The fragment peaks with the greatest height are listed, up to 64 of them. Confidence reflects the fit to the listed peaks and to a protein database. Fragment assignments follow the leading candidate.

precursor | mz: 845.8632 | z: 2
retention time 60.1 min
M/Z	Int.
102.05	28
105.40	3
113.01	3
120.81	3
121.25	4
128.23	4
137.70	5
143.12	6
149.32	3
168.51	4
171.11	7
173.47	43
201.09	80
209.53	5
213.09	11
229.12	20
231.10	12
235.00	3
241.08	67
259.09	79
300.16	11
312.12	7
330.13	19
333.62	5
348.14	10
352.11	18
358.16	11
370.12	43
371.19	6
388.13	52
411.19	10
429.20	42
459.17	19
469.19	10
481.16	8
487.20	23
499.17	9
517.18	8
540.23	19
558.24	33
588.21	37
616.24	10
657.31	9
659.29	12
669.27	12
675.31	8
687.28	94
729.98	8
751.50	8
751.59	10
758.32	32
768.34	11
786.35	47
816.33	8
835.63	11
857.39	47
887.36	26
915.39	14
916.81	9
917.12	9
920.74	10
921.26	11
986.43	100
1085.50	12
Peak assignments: 348.14 (y3 +EEA); 171.11 (b2 +VA); 300.16 (b3 +E); 429.20 (b4 +E); 558.24 (b5 +E); 687.28 (b6 +E); 786.35 (b7 +V); 857.39 (b8 +A); 986.43 (b9 +E); 1085.50 (b10 +V); 201.09 (y2-H2O); 330.13 (y3-H2O); 459.17 (y4-H2O); 588.21 (y5-H2O); 816.33 (y7-H2O); 887.36 (y8-H2O); 411.19 (b4-H2O); 540.23 (b5-H2O); 669.27 (b6-H2O); 768.34 (b7-H2O); 143.12 (a2); 659.29 (a6); 229.12 (internal EV); 231.10 (internal EE-CO); 241.08 (internal EE-H2O); 259.09 (internal EE); 358.16 (internal EEV); 370.12 (internal EEE-H2O); 388.13 (internal EEE); 487.20 (internal EEEV); 517.18 (internal EEEE); 102.05 (immonium E)
Plausible peptides:
1. VAEEEEVAEVEEEEA - confident, 99%
Mods: none | Elemental formula: C69H107N15O34 | Calculated mass: 1689.7105 Da | Mass error: +0.8 ppm | Matched intensity: 77% | Bonds covered: 10 of 14 | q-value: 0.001 | Protein: Amyloid-beta precursor protein (APP, P05067) | Residues: 228-242 | Species: Homo sapiens | Stretches of unproven order: V1-A2, E13-A15

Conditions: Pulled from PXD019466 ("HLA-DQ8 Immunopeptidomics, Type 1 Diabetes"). The biological source of the sample is Homo sapiens. Recorded for this sample: material: B lymphoblastoid cells (EBV-transformed), HLA-DQ8 immunopurified peptides; extract: anti-HLA-DQ immunoaffinity, acid elution. The peptides were not produced by a protease digestion step. The measurements were made on Orbitrap Fusion.